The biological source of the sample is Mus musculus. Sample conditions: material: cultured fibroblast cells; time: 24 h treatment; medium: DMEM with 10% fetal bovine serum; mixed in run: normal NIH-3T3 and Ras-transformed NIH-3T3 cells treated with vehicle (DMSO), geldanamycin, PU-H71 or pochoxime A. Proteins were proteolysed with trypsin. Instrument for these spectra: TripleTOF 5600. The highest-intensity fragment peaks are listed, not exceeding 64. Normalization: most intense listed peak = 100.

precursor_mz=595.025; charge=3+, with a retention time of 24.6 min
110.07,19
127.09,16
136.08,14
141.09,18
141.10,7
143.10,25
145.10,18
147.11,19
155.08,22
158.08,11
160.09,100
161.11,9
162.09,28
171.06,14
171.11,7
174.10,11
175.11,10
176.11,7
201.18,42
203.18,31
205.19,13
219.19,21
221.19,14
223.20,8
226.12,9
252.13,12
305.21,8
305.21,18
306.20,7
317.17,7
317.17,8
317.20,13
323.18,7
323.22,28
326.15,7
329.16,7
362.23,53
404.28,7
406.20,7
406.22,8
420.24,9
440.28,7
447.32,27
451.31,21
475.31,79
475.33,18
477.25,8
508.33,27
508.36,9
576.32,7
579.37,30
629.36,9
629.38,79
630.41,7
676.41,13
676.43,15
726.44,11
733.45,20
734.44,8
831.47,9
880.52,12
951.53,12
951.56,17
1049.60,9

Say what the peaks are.
451.31 (y1 +K[+304.2054]); 508.33 (y2 +G); 579.37 (y3 +A); 676.43 (y4 +P); 733.45 (y5 +G); 362.23 (b1 +[+304.2054]-G); 475.31 (b2 +L); 629.38 (b4 +PG); 726.44 (b5 +P); 880.52 (b7 +PG); 951.56 (b8 +A); 447.32 (a2); 305.21 (tag ion)

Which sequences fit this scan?
[+304.2054]-GLPGPPGAVGPAGK[+304.2054]
Chance of being right: 99%
Next best: nothing close